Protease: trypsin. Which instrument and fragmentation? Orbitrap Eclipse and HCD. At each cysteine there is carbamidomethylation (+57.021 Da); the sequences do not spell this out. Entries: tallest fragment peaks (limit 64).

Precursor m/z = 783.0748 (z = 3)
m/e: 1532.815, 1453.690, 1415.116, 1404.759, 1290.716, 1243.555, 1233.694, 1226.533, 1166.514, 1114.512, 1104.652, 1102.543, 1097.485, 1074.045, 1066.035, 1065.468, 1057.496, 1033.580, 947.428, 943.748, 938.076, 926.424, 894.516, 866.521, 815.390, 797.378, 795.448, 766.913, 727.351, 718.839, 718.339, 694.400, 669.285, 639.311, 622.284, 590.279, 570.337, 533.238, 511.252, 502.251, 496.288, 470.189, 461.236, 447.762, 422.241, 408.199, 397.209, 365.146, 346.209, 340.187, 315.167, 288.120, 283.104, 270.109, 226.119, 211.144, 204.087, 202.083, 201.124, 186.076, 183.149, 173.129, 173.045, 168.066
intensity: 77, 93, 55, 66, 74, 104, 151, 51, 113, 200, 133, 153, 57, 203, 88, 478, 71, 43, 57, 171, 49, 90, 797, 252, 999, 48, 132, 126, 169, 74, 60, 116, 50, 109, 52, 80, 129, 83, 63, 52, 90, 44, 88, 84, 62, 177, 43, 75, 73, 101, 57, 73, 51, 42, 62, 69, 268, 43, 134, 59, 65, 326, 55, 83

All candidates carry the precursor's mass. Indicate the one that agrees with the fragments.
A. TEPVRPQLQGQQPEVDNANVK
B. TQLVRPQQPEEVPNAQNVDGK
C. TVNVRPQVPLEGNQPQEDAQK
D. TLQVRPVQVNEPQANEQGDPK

The peptide is TVNVRPQVPLEGNQPQEDAQK (C). Per candidate, the matched b and y ions number 0 for A, 0 for B, 26 for C and 0 for D.

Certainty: 0.99
Peak assignments:
- a2, 173.129
- int. PL-CO, 183.149
- b2, 201.124
- int. PL, 211.144
- int. PQ, 226.119
- b3, 315.167
- int. PLE, 340.187
- y3, 346.209
- b4-NH3, 397.209
- y7²⁺, 408.199
- b8²⁺, 447.762
- y4, 461.236
- int. PQED, 470.189
- b9²⁺, 496.288
- int. PLEGN, 511.252
- b5, 570.337
- y5, 590.279
- y11²⁺, 622.284
- int. PLEGNQ, 639.311
- int. PQEDAQ, 669.285
- y6, 718.339
- y13-NH3²⁺, 718.839
- y13²⁺, 727.351
- b14²⁺, 766.913
- b7, 795.448
- y7-H2O, 797.378
- y7, 815.390
- a8, 866.521
- b8, 894.516
- y8-NH3, 926.424
- y9, 1057.496
- y19²⁺, 1074.045
- y10-NH3, 1097.485
- b10, 1104.652
- y10, 1114.512
- y11-NH3, 1226.533
- b11, 1233.694
- y11, 1243.555
- b12, 1290.716
- b13, 1404.759
- y13, 1453.690
- b14, 1532.815
Probably mixed in: ADTLTPEECQQFK (2+), giving b3 288.120, y3 422.241, b5 502.251, y8 1065.468, y9 1166.514